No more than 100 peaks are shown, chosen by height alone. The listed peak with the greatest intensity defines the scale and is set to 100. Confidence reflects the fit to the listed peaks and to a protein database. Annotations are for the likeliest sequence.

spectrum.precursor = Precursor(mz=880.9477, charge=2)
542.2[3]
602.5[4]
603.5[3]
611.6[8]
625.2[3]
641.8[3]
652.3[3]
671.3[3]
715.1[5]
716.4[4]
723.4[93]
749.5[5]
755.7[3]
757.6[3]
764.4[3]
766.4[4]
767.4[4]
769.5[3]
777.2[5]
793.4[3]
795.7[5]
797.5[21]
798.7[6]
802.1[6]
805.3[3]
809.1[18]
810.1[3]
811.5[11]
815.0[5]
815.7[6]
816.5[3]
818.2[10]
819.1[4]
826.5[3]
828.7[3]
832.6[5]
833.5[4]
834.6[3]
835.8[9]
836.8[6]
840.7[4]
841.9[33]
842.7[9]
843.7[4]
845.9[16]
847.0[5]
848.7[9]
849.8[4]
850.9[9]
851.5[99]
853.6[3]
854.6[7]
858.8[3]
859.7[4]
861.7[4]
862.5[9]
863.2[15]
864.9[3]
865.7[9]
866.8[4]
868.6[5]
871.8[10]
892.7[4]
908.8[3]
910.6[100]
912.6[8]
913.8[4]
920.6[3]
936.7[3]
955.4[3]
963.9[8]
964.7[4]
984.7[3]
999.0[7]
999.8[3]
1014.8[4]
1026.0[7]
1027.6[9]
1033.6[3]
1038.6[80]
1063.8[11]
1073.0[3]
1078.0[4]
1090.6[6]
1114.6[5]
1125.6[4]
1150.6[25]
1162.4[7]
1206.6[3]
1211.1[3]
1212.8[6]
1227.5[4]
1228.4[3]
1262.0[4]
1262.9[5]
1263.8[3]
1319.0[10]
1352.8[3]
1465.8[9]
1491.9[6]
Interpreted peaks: y6 (723.4), y7 (851.5), y10 (1150.6), y13 (1491.9), b8 (797.5), b9 (910.6), b10 (1038.6), b13 (1352.8), b14 (1465.8), b9-H2O (892.7), parent-H2O 2+ (871.8), b8 13C (798.7)
Candidate: AVVDLIDAIQPGC[+57.0215]INY [0.99]
Formula: C78H125N19O25S | Explained intensity: 48% | Backbone bonds with an ion: 7 of 15 | Protein: Plastin-3 (PLS3, P13797) | Taxon: Homo sapiens | Neutral mass: 1759.881 Da

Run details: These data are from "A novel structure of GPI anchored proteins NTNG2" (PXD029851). In terms of species, the sample is from Homo sapiens. Conditions of this sample: strain: Expi293F; material: purified protein from PI-PLC-released cell supernatant; genotype: transient expression of HA-NTNG2; extract: HA affinity purification, in-gel chymotrypsin digest. Proteolysis: chymotrypsin. Spectrometer: LTQ Orbitrap Velos. Fragments were measured at unit resolution, so match them within 0.5 m/z.